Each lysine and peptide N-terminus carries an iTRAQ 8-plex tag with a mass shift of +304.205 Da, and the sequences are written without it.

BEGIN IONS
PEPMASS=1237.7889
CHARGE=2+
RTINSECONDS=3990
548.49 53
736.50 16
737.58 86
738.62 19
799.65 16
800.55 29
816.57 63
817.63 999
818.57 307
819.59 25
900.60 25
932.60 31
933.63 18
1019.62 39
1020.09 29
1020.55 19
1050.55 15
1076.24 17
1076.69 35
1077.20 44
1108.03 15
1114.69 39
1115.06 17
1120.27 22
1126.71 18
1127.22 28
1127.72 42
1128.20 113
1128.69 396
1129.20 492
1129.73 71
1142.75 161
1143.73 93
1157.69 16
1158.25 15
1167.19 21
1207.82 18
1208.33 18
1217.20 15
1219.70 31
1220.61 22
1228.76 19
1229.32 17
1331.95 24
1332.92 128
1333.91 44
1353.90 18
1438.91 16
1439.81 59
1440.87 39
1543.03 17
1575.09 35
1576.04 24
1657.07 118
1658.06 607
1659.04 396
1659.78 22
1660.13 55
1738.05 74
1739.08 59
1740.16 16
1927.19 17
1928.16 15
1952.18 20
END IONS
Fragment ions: 548.49 = y2 +PK, 817.63 = y4 +LR, 932.60 = y5 +D, 1142.75 = y7 +PL, 1575.09 = y8 +K, 1738.05 = y9 +Y, 737.58 = b1 +K, 900.60 = b2 +Y, 1332.92 = b3 +K, 1543.03 = b5 +PL, 1658.06 = b6 +D, 800.55 = y4-NH3, 738.62 = b1 iso1, 818.57 = y4 iso1, 933.63 = y5 iso1, 1143.73 = y7 iso1, 1333.91 = b3 iso1, 1576.04 = y8 iso1, 1659.04 = b6 iso1, 1739.08 = y9 iso1
Best match: KYKPLDLRPK - near certain
PTMs: only the fixed ones; Elemental formula: C87[13C]28H196N28[15N]4O26; Theoretical neutral mass: 2473.5819 Da; Bond coverage: 6 of 9; Precursor neutral mass: 2473.563 Da

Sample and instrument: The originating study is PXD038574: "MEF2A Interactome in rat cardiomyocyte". Species: Rattus norvegicus. Enzymatic digestion was performed using trypsin. Instrument: Orbitrap Fusion, CID. Fragments were measured at unit resolution, so match them within 0.5 m/z.